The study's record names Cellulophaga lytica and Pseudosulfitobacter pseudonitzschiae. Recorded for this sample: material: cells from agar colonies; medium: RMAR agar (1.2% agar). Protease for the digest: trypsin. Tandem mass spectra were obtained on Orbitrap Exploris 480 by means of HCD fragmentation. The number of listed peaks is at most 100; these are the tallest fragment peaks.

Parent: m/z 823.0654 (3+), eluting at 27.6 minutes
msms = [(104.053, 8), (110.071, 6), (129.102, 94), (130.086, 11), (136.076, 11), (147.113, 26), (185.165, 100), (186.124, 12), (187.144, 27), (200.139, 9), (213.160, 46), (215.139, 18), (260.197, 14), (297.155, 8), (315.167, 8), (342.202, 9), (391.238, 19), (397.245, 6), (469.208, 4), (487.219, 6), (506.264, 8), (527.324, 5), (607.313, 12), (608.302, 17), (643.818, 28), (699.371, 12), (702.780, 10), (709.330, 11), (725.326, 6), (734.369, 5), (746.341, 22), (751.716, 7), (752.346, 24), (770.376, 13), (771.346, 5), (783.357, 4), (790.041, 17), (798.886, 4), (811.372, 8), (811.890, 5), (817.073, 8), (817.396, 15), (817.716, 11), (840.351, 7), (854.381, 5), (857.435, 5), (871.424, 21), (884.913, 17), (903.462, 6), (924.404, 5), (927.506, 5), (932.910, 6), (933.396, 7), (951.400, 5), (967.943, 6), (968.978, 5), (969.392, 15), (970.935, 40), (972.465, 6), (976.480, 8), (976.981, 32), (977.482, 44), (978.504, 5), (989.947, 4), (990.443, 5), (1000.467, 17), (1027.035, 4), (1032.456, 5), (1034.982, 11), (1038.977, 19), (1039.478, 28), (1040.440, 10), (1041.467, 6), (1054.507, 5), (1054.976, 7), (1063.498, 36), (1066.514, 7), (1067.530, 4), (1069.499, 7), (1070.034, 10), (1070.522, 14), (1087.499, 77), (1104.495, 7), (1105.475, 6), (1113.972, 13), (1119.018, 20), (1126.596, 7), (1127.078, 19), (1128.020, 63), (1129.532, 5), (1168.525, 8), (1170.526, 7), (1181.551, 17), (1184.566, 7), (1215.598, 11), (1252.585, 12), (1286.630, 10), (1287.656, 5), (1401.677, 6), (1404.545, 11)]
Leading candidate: VIEGKGDFGYDAKSETYTDMLK - 99%
Modified residues: none | Elemental formula: C109H167N25O38S | Intensity explained: 68% | Bond coverage: 20 of 21 | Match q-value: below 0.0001 | Source protein: Chaperonin GroEL (groEL, F0RCC5) | Residues: 469-490
Labelled peaks:
mz,ion
185.165,a2
129.102,y1-H2O
1087.499,y9
1128.020,y20++
213.160,b2
970.935,y17++
1063.498,y19++
1039.478,b19++ isotope
643.818,y11++
147.113,y1
752.346,y20+++
871.424,y7
1119.018,y20-H2O++
1038.977,b19++
391.238,y3
790.041,y21+++
1181.551,b11
1000.467,y8
608.302,y10++
884.913,y15++
817.396,precursor-NH3+++
260.197,y2
770.376,y6
699.371,b7
607.313,y5
1252.585,b12
186.124,internal GK
130.086,y1-NH3
136.076,immonium Y
1215.598,y10
709.330,y19+++
1034.982,y18++
1286.630,y11
342.202,b3
200.139,internal AK
297.155,internal EGK-H2O
315.167,internal EGK
506.264,y4
104.053,immonium M
811.372,y14++
1069.499,y9-H2O
1066.514,b10
1184.566,y21++
1104.495,b20++
1054.976,y19-NH3++
972.465,b18-H2O++
903.462,b9
527.324,b5
734.369,b14++
798.886,b15++